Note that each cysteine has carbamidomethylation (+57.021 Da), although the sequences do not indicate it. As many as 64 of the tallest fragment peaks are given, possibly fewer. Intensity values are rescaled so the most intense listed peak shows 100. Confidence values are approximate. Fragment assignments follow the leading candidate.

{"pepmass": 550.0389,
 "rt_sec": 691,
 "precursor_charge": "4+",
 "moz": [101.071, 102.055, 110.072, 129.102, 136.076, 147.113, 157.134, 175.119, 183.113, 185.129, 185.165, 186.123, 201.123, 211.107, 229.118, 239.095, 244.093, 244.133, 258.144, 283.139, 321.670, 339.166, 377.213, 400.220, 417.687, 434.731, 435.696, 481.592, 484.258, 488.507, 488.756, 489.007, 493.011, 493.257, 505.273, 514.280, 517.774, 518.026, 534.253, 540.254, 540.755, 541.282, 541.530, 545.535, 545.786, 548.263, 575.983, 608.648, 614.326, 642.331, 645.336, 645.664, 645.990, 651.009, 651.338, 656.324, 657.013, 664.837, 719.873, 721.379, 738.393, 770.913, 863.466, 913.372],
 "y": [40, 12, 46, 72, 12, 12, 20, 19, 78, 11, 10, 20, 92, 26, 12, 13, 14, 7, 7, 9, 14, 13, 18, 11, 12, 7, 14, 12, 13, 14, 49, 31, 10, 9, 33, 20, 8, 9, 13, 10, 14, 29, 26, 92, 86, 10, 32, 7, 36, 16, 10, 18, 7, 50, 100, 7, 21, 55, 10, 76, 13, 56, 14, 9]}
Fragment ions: precursor-H2O 4+ 545.535, a2 201.123, precursor-NH3 4+ 545.786, y12 2+ 721.379, y13 2+ 770.913, b12 2+ 664.837, immonium H 110.072, immonium Q 101.071, y16 3+ 614.326, y4 505.273, y15 3+ 575.983, b2-H2O 211.107, y17 3+ 657.013, y13 3+ 514.280, internal GK 186.123, y1 175.119, y3 377.213, y5 642.331, y5 2+ 321.670, internal QD 244.093, y15 2+ 863.466, b3-H2O 339.166, a1 102.055, b2 229.118, internal DGKV 400.220, y17 4+ 493.011, b13-H2O 2+ 719.873, y18 4+ 13C 518.026, y17 4+ 13C 493.257, y18 4+ 517.774, b12-NH3 2+ 656.324, y4-H2O 2+ 244.133
Interpretation: EVQDGKVISSREQVHQTTR
Posterior probability: 0.99
PTMs: none
Mass error: +0.8 ppm
Share of listed intensity explained: 57%
Bonds covered: 11 of 18
Species: Homo sapiens

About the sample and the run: Source organism: Homo sapiens. Experimental condition: material: ejaculated spermatozoa. Fragmentation: HCD.